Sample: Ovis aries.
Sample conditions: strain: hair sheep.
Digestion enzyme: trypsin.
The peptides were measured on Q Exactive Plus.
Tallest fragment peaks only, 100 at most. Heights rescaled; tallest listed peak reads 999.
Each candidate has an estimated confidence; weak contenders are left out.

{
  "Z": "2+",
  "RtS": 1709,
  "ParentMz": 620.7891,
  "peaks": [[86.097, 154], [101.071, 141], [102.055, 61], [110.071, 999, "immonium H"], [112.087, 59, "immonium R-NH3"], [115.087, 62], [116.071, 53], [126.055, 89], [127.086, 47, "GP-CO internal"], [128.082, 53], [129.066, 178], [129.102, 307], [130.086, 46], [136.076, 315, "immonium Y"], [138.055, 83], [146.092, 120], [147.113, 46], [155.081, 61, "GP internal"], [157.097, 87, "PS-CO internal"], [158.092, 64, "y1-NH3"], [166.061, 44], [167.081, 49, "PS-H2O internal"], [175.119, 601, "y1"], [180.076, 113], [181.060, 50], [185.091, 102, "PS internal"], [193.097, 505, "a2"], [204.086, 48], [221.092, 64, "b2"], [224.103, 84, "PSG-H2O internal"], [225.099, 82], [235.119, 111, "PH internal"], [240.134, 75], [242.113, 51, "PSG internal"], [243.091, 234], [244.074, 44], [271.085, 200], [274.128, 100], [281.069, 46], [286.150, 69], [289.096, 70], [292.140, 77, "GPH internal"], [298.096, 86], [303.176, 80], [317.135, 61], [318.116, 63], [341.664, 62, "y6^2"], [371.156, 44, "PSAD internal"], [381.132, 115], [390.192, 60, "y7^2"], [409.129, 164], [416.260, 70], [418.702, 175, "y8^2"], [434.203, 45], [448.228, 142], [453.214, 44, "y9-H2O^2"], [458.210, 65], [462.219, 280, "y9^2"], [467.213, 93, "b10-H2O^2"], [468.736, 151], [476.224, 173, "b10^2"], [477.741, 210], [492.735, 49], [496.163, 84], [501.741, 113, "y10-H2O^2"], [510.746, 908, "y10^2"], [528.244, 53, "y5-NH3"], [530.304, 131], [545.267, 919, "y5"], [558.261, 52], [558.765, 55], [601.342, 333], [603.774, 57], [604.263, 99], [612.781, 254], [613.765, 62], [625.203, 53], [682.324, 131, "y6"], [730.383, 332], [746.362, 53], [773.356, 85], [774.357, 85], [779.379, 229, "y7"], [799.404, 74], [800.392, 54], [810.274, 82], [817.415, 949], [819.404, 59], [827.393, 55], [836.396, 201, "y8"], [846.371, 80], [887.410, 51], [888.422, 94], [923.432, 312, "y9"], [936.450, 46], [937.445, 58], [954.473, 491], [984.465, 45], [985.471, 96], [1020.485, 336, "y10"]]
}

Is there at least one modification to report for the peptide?
Negative.

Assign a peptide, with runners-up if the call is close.
GYPSGPHPSADR
P(correct): 99%
Next best: n/a